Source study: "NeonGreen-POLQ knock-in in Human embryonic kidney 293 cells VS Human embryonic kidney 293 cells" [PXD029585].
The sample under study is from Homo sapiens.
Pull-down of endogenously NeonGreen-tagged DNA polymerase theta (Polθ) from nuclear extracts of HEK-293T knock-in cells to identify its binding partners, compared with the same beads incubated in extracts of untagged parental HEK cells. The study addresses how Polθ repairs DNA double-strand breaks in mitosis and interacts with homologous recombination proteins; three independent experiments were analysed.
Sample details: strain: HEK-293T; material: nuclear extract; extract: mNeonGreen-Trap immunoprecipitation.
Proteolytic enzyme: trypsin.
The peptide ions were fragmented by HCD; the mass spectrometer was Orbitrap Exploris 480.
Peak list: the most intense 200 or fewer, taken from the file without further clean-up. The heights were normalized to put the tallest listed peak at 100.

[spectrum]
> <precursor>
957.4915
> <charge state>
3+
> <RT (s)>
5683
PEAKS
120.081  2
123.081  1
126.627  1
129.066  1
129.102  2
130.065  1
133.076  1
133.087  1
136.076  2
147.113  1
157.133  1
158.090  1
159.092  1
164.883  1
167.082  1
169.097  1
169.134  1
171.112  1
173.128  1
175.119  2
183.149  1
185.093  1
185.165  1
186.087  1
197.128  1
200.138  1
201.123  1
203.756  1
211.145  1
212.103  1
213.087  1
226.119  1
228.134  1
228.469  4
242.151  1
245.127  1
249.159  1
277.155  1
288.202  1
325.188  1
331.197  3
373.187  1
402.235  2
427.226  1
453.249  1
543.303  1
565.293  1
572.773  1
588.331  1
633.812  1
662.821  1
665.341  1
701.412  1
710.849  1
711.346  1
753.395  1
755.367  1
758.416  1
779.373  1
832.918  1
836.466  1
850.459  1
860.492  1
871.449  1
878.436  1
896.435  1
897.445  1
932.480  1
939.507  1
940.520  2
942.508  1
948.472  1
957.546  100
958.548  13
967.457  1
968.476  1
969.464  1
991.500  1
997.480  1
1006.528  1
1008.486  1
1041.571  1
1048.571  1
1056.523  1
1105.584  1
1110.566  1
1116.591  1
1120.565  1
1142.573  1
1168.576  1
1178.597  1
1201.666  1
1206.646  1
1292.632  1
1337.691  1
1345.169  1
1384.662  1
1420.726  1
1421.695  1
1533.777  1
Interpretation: IYFPIRDSWNAGIMTVM[Oxidation]SALSVAPSK (confidence 0.99)
Calculated mass: 2869.4507 Da
Precursor mass error: +0.7 ppm
Bonds covered: 14 of 25
Protein match: MICOS complex subunit MIC13 (MICOS13, Q5XKP0)
Location: 76-101
Organism: Homo sapiens
Neutral mass: 2869.453 Da
Residues the ladder does not order: I1-Y2, F3-D7, S8-W9, A11-G12, M17-A19, S21-V22, P24-S25
Identified fragments: 120.08 (immonium F), 129.10 (y1-H2O), 136.08 (immonium Y), 147.11 (y1), 159.09 (immonium W), 242.15 (y5-H2O²⁺), 249.16 (a2), 277.16 (b2), 331.20 (y3), 373.19 (int(AGIM)), 402.24 (y4), 453.25 (b7²⁺), 588.33 (y6), 701.41 (y7), 710.85 (b12²⁺), 711.35 (b12²⁺ iso1), 832.92 (b14²⁺), 997.48 (b17-H2O²⁺), 1006.53 (y10), 1105.58 (y11), 1178.60 (b9), 1206.65 (y12), 1292.63 (b10), 1337.69 (y13), 1420.73 (b12), 1533.78 (b13)